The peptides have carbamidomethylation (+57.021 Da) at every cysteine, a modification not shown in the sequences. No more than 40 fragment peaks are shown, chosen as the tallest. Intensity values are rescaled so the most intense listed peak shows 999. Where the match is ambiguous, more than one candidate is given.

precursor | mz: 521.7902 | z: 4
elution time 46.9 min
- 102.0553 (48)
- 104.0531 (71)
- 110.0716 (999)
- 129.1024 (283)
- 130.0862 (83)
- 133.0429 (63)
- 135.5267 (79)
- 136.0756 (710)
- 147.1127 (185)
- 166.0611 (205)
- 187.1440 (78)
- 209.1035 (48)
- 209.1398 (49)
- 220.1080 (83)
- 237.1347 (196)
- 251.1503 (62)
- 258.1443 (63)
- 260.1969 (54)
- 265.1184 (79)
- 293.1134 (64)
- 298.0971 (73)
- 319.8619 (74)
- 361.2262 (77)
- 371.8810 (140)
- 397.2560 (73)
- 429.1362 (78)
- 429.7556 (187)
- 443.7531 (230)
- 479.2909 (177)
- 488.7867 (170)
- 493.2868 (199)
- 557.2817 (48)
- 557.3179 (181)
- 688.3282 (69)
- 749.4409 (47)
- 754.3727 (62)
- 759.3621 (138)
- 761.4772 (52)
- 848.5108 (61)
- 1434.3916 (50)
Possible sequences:
#1 VHALRLASHLNLAMCHLK (firm)
PTMs: only the fixed ones
Chemical formula: C91H154N30O22S2
Share of listed intensity explained: 51%
Protein's organism: Mus musculus
Observed mass: 2083.132 Da
Order taken from the database: V1-H2, A3-A7, L10-L12
Fragment assignments: 104.05 Imm-M, 110.07 Imm-H, 129.10 y1-H2O, 130.09 y1-NH3, 133.04 Imm-C(cam), 147.11 y1, 209.10 int HA, 209.14 a2, 237.13 b2, 251.15 int HL, 260.20 y2, 298.10 int CH, 397.26 y3, 429.14 int MCH, 493.29 b9 2+, 557.28 y4, 688.33 y5, 759.36 y6, 761.48 b7, 848.51 b8

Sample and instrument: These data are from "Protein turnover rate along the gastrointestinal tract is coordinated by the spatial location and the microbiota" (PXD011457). Organism of origin: Mus musculus. The sample: fraction: SAX fraction pH 3. enzyme=trypsin. The data were collected using HCD fragmentation.